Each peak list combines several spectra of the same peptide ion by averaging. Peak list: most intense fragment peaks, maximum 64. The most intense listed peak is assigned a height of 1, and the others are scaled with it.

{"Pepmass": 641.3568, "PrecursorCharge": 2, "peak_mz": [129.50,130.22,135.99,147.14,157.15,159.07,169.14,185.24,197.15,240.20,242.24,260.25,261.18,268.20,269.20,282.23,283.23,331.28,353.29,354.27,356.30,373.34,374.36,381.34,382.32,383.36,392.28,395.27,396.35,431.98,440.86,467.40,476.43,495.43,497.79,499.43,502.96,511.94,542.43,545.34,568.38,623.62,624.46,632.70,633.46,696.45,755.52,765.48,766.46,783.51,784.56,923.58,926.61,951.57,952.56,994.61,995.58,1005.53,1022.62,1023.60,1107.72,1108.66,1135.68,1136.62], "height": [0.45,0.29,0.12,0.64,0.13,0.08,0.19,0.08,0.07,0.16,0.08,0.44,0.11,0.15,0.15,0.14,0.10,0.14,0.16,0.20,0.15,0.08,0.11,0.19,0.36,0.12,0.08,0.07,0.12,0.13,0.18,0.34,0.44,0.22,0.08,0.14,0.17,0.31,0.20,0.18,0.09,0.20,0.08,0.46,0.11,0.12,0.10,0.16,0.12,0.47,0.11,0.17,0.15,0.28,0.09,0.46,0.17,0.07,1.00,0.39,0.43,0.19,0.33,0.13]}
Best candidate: QARPGWSPAAIK [0.98]
PTMs: none
Elemental formula: C58H92N18O15
Calculated mass: 1280.6990 Da
Matched intensity: 52%
Bond coverage: 7 of 11
Peak labels:
1022.62 b10
147.14 y1
783.51 b7
632.70 prec-H2O++
476.43 b9++
260.25 y2
1023.60 b10 isotope
1135.68 b11
511.94 b10++
130.22 y1-NH3
951.57 b9
440.86 b8++
923.58 a9
765.48 b7-H2O
356.30 b3
926.61 y9
331.28 y3
499.43 y5
1136.62 b11 isotope
696.45 b6
784.56 b7 isotope
755.52 y7-NH3
952.56 b9 isotope
159.07 W immonium
392.28 b7++
242.24 y2-H2O
1005.53 b10-NH3

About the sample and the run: Biological source: Zea mays. Acquired with HCD fragmentation. Fragments were measured at unit resolution, so match them within 0.5 m/z.